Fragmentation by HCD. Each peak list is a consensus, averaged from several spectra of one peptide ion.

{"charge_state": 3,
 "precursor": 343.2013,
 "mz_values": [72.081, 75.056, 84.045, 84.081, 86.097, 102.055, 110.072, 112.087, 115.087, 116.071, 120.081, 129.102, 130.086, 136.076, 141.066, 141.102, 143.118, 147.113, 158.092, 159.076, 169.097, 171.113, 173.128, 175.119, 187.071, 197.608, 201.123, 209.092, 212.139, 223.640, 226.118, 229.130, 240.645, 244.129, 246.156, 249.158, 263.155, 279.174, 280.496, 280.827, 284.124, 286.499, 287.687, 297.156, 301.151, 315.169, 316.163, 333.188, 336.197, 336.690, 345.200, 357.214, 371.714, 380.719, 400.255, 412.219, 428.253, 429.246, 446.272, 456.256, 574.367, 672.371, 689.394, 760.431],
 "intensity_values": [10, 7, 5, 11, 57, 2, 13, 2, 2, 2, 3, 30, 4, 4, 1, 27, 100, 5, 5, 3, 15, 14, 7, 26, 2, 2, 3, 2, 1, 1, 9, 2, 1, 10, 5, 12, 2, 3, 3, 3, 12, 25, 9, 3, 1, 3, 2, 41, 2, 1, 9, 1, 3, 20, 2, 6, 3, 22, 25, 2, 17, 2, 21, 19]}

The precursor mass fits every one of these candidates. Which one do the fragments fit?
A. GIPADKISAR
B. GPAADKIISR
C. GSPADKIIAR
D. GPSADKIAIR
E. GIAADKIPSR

Answer: A
b and y ions matched to peaks: 13 for A, 3 for B, 2 for C, 1 for D and 3 for E.

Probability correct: 99%
Fragment annotation:
m/z 84.081: immonium K-NH3
m/z 86.097: immonium L/I
m/z 112.087: immonium R-NH3
m/z 141.066: internal-SA-H2O
m/z 141.102: internal-PA-CO
m/z 143.118: a2
m/z 158.092: y1-NH3
m/z 159.076: internal-SA
m/z 169.097: internal-PA
m/z 171.113: b2
m/z 173.128: internal-IS-CO
m/z 175.119: y1
m/z 187.071: internal-AD
m/z 201.123: internal-IS
m/z 223.640: y4^2+
m/z 229.130: y2-NH3
m/z 244.129: internal-DK
m/z 246.156: y2
m/z 279.174: y5-NH3^2+
m/z 284.124: internal-PAD
m/z 286.499: y8^3+
m/z 287.687: y5^2+
m/z 315.169: internal-ADK
m/z 316.163: y3-NH3
m/z 333.188: y3
m/z 336.197: y6-H2O^2+
m/z 336.690: y6-NH3^2+
m/z 345.200: y6^2+
m/z 357.214: internal-DKI
m/z 371.714: y7-H2O^2+
m/z 380.719: y7^2+
m/z 400.255: internal-KISA
m/z 412.219: internal-PADK
m/z 428.253: internal-ADKI
m/z 429.246: y8^2+
m/z 446.272: y4
m/z 574.367: y5
m/z 672.371: y6-NH3
m/z 689.394: y6
m/z 760.431: y7